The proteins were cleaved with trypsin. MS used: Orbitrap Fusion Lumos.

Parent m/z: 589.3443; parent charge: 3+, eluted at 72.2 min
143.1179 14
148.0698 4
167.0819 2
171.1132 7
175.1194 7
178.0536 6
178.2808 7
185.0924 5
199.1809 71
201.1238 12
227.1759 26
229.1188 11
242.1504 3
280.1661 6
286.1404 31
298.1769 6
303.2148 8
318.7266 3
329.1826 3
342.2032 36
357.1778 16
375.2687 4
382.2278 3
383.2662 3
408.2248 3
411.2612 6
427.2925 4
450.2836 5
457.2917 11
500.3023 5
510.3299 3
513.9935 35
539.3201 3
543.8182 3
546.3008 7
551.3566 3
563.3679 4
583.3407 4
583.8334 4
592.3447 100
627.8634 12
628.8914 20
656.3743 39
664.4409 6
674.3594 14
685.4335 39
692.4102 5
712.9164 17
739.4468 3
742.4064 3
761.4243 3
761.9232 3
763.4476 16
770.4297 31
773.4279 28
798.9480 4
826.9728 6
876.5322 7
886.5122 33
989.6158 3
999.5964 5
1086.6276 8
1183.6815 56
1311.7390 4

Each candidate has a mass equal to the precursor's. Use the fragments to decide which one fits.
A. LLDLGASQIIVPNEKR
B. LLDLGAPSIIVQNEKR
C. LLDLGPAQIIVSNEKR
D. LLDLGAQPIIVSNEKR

Answer: B

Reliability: 0.99
Peak identities: 143.12: internal-LG-CO, 167.08: internal-PS-H2O, 171.11: internal-LG, 175.12: y1, 185.09: internal-PS, 199.18: a2, 201.12: internal-SI, 227.18: b2, 229.12: internal-LD, 242.15: internal-LGA, 280.17: internal-PSI-H2O, 286.14: internal-DLG, 298.18: internal-PSI, 303.21: y2, 342.20: b3, 357.18: internal-DLGA, 411.26: internal-PSII, 500.30: y8++, 510.33: internal-PSIIV, 543.82: y9++, 546.30: y4, 583.34: b6, 583.83: y10-NH3++, 592.34: y10++, 627.86: y11++, 656.37: y12++, 674.36: y5, 712.92: y13++, 761.42: y14-H2O++, 761.92: y14-NH3++, 770.43: y14++, 773.43: y6, 826.97: y15++, 886.51: y7, 999.60: y8, 1086.63: y9, 1183.68: y10, 1311.74: y12